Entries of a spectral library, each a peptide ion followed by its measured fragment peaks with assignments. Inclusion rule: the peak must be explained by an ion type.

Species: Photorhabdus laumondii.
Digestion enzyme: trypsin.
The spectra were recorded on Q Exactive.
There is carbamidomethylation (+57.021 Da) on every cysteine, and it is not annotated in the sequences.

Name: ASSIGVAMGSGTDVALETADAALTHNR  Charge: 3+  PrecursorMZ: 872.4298
201.123 = 0.120 internal-SI
228.098 = 0.658 b3-H2O
228.134 = 0.260 internal-GVA
246.109 = 0.203 b3
258.145 = 0.138 internal-SIG
289.162 = 0.219 y2
341.182 = 0.240 b4-H2O
398.204 = 0.231 b5-H2O
416.212 = 0.201 b5
426.223 = 0.387 y3
487.295 = 0.145 a6
497.273 = 0.270 b6-H2O
515.286 = 0.163 b6
527.269 = 0.588 y4
568.313 = 0.156 b7-H2O
640.355 = 0.346 y5
691.855 = 0.092 y13++
711.390 = 0.361 y6
741.388 = 0.104 y14++
782.428 = 0.618 y7
877.938 = 0.203 y17++
897.454 = 0.527 y8
921.454 = 0.249 y18++
940.959 = 0.146 y19-H2O++
949.965 = 0.883 y19++
968.492 = 0.490 y9
1006.980 = 0.151 y20-NH3++
1015.487 = 0.646 y20++
1041.999 = 0.156 y21-H2O++
1042.499 = 0.228 y21-NH3++
1051.005 = 0.930 y21++
1069.539 = 0.929 y10
1100.537 = 0.175 y22++
1120.544 = 0.130 y23-NH3++
1129.048 = 0.536 y23++
1180.574 = 0.101 y11-H2O
1198.583 = 0.994 y11
1311.668 = 0.816 y12
1382.704 = 1.000 y13
1481.775 = 0.223 y14
1596.801 = 0.165 y15
Conf.: 99%

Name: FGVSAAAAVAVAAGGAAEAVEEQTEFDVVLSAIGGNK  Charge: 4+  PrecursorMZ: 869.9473
257.124 = 0.098 internal-AAGG
261.156 = 0.101 y2
270.182 = 0.191 internal-VAV
272.125 = 0.104 internal-AAE
304.165 = 0.097 b3
318.177 = 0.155 y3
375.199 = 0.712 y4
471.257 = 0.099 y5-NH3
488.283 = 0.383 y5
559.323 = 0.421 y6
604.310 = 0.149 b7
646.353 = 1.000 y7
657.337 = 0.106 b8-H2O
675.347 = 0.323 b8
759.437 = 0.969 y8
774.414 = 0.471 b9
827.442 = 0.101 b10-H2O
845.453 = 0.651 b10
858.506 = 0.719 y9
944.521 = 0.415 b11
957.576 = 0.247 y10
1015.559 = 0.231 b12
1072.600 = 0.404 y11
1086.598 = 0.094 b13
1219.670 = 0.459 y12
1348.710 = 0.254 y13
1449.760 = 0.298 y14
1577.814 = 0.095 y15
1578.821 = 0.101 y15 13C
1706.872 = 0.116 y16
1835.901 = 0.135 y17
Conf.: 99%

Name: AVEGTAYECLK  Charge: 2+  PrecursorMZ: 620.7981
86.097 = 0.026 imm(L/I)
102.056 = 0.082 imm(E)
129.103 = 0.022 y1-H2O
130.087 = 0.025 y1-NH3
133.043 = 0.011 imm(C(cam))
136.076 = 0.052 imm(Y)
143.118 = 1.000 a2
145.097 = 0.015 internal-TA-CO
147.113 = 0.054 y1
159.077 = 0.013 internal-GT
169.061 = 0.020 internal-EG-H2O
171.113 = 0.482 b2
173.092 = 0.014 internal-TA
187.072 = 0.026 internal-EG
201.123 = 0.025 internal-VE-CO
229.119 = 0.026 internal-VE
260.197 = 0.042 y2
270.109 = 0.060 internal-EGT-H2O
286.141 = 0.011 internal-VEG
288.118 = 0.023 internal-EGT
290.081 = 0.013 internal-EC
293.114 = 0.028 internal-YE
300.155 = 0.031 b3
357.176 = 0.012 b4
359.157 = 0.016 internal-EGTA
364.152 = 0.013 internal-AYE
420.228 = 0.145 y3
440.218 = 0.013 b5-H2O
453.145 = 0.031 internal-YEC
462.218 = 0.025 y8-H2O++
531.258 = 0.030 y4-H2O
549.271 = 0.164 y4
712.334 = 0.228 y5
783.372 = 0.167 y6
884.419 = 0.091 y7
923.434 = 0.046 y8-H2O
941.441 = 0.270 y8
1052.474 = 0.126 y9-H2O
1070.484 = 0.314 y9
Conf.: 99%